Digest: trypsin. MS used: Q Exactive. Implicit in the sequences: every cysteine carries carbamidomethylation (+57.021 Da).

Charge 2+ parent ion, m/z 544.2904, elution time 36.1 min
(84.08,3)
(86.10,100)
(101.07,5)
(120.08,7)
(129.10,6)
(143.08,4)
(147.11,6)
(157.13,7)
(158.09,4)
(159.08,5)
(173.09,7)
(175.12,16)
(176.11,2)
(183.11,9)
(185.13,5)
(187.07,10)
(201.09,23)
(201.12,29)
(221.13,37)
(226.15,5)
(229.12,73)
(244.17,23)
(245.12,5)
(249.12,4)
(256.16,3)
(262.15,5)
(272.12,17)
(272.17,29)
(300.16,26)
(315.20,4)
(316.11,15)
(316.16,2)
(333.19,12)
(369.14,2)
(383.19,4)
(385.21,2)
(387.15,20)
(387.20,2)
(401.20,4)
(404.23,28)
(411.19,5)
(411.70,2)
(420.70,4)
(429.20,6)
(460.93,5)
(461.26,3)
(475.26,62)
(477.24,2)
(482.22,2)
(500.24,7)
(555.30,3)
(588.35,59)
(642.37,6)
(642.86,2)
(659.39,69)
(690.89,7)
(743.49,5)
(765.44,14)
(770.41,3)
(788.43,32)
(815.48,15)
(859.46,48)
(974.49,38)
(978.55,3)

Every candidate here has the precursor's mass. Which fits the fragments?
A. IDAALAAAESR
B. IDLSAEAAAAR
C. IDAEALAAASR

The answer is C, IDAEALAAASR. Per candidate, the matched b and y ions number 7 for A, 4 for B and 14 for C.

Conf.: firm, 99%
Fragment ions:
ion	m/z
y1	175.12
y2	262.15
y3	333.19
y4	404.23
y5	475.26
y6	588.35
y7	659.39
y8	788.43
y9	859.46
y10	974.49
b2	229.12
b3	300.16
b4	429.20
b5	500.24
y1-NH3	158.09
y2-NH3	245.12
y4-NH3	387.20
y8-H2O	770.41
b4-H2O	411.19
b5-H2O	482.22
a2	201.12
a4	401.20
internal AA	143.08
internal AL-CO	157.13
internal AS	159.08
internal AE-CO	173.09
internal AL	185.13
internal DA	187.07
internal AE	201.09
internal ALA	256.16
internal AEA	272.12
internal DAE	316.11
internal AEAL	385.21
internal DAEA	387.15
imm L/I	86.10